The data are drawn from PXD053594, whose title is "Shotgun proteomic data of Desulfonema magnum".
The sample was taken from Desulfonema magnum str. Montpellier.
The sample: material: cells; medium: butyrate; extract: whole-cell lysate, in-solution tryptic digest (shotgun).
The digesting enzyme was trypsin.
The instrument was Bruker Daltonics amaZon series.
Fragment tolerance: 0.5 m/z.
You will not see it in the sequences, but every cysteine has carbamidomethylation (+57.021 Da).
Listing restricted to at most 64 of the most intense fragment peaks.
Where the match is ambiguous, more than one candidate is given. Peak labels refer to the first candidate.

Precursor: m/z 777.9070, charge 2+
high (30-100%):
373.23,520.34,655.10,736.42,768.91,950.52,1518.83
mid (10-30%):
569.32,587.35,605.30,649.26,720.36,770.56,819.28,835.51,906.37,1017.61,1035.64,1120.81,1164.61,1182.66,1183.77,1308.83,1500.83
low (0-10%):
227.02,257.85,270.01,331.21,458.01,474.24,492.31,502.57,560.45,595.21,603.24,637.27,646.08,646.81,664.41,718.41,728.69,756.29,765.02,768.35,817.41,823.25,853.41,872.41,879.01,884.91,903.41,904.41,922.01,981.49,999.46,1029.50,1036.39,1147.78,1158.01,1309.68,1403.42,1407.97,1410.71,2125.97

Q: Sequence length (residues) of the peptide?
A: Number of residues: 14.

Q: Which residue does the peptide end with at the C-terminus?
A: It is lysine (K).

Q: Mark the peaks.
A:
373.23 y3 +PEK
520.34 y4 +F
649.26 y5 +E
736.42 y6 +S
835.51 y7 +V
950.52 y8 +D
1120.81 y10 +GI
1308.83 y12 +ST
655.10 y12++
728.69 y13++ +F
492.31 b5
605.30 b6 +I
720.36 b7 +D
819.28 b8 +V
906.37 b9 +S
1035.64 b10 +E
1182.66 b11 +F
718.41 y6-H2O
817.41 y7-H2O
646.08 y12-H2O++
474.24 b5-H2O
587.35 b6-H2O
1017.61 b10-H2O
1164.61 b11-H2O
768.91 precursor-H2O++
1183.77 b11 isotope
1309.68 y12 isotope

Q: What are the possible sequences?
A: VFSTGIDVSEFPEK
How sure: almost certain